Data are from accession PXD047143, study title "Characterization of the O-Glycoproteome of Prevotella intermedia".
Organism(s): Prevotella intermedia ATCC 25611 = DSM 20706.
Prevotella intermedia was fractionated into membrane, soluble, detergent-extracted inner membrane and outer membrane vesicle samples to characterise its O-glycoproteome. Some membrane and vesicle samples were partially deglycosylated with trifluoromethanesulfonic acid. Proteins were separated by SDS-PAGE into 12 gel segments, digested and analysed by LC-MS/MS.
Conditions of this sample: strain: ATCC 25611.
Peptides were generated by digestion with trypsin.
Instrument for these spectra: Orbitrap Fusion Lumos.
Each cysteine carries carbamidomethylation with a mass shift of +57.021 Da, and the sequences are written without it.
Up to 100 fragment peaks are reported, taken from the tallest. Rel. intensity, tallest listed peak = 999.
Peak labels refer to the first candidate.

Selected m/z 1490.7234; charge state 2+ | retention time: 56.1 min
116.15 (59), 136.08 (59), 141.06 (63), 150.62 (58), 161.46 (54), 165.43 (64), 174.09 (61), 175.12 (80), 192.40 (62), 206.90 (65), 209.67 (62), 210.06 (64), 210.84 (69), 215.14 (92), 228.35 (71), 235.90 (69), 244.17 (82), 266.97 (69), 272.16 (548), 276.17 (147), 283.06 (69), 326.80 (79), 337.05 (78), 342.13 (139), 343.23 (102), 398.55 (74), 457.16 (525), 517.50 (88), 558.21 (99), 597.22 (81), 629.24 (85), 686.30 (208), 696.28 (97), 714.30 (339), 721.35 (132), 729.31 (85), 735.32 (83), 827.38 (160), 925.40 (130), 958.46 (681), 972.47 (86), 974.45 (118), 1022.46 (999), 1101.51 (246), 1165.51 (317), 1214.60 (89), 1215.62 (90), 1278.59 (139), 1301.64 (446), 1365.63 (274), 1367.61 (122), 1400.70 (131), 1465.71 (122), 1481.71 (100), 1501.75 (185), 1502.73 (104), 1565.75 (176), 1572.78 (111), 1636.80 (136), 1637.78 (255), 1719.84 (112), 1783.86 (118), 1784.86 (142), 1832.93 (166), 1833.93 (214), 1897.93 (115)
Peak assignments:
175.12 → y1 +R
276.17 → y2 +T
721.35 → y6
925.40 → y8 +GM[Oxidation]
1022.46 → y9 +P
1165.51 → y10 +E[Methyl]
1278.59 → y11 +L
1365.63 → y12 +S
1565.75 → y14 +TV
1636.80 → y15 +A
1783.86 → y16 +F
272.16 → b3 +TGL
827.38 → b8
958.46 → y9-CH4SO
1101.51 → y10-CH4SO
1214.60 → y11-CH4SO
1301.64 → y12-CH4SO
1400.70 → y13-CH4SO
1501.75 → y14-CH4SO
1832.93 → y17-CH4SO
244.17 → a3
1481.71 → prec-H2O 2+
342.13 → int PDE
457.16 → int PDED
558.21 → int PDEDT
1784.86 → y16 isotope
1833.93 → y17-CH4SO isotope
ID: TGLVPDEDTGVLFATVSLE[Methyl]PGM[Oxidation]SQTETR
Estimated confidence: 0.35